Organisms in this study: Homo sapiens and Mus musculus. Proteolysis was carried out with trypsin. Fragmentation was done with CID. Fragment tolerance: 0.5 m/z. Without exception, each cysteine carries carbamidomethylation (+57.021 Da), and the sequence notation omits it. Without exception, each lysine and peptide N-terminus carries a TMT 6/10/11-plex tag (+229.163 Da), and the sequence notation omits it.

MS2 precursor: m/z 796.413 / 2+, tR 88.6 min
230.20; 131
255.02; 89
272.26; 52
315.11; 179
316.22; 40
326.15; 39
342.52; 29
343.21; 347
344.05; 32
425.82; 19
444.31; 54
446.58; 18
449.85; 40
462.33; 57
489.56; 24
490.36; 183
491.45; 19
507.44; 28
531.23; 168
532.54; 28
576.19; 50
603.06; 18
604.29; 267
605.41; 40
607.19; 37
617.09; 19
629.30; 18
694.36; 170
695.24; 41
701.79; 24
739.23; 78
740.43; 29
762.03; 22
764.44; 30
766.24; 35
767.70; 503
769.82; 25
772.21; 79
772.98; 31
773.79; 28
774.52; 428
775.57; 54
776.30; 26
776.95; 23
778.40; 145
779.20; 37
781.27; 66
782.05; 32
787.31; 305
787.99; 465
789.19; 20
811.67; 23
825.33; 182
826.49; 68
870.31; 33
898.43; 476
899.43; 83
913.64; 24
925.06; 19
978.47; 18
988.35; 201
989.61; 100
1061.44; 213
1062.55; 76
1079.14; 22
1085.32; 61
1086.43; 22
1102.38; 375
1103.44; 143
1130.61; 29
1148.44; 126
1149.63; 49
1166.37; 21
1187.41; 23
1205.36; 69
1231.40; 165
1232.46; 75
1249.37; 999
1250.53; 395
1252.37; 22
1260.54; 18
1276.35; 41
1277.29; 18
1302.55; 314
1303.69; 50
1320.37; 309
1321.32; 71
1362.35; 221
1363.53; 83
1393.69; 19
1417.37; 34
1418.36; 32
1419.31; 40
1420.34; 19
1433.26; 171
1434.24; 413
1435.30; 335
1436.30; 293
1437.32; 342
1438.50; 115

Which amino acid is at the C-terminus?
R (arginine).

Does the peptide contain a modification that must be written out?
No, none to report.

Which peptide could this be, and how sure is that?
LFNYMYSTAPR
Reliability: 99%

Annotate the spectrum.
| m/z | ion |
|---|---|
| 255.02 | y2-NH3+ |
| 272.26 | y2+ |
| 315.11 | a1+ |
| 326.15 | y3-NH3+ |
| 343.21 | y3+ or b1+ |
| 444.31 | y4+ |
| 462.33 | a2+ |
| 490.36 | b2+ |
| 491.45 | b2+ isotope |
| 531.23 | y5+ |
| 576.19 | a3+ |
| 604.29 | b3+ |
| 605.41 | b3+ isotope |
| 694.36 | y6+ |
| 695.24 | y6+ isotope |
| 739.23 | a4+ |
| 787.31 | precursor-H2O++ |
| 825.33 | y7+ |
| 826.49 | y7+ isotope |
| 898.43 | b5+ |
| 899.43 | b5+ isotope |
| 988.35 | y8+ |
| 1061.44 | b6+ |
| 1062.55 | b6+ isotope |
| 1085.32 | y9-NH3+ |
| 1086.43 | y9-NH3+ isotope |
| 1102.38 | y9+ |
| 1103.44 | y9+ isotope |
| 1130.61 | b7-H2O+ |
| 1148.44 | b7+ |
| 1149.63 | b7+ isotope |
| 1231.40 | b8-H2O+ or y10-H2O+ |
| 1249.37 | y10+ |
| 1250.53 | y10+ isotope |
| 1302.55 | b9-H2O+ |
| 1320.37 | b9+ |
| 1321.32 | b9+ isotope |

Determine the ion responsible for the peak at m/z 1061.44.
The ion b6+ accounts for m/z 1061.44: the first 6 residues (LFNYMY), charge 1+.

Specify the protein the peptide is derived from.
[Pyruvate dehydrogenase (acetyl-transferring)] kinase isozyme 1, mitochondrial (PDK1, Q15118, Homo sapiens), residues 331 to 341 (other genes whose proteins hold it: 3).

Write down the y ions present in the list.
y2, y4, y5, y6, y7, y8, y9 and y10.

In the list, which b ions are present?
b2, b3, b5, b6, b7 and b9.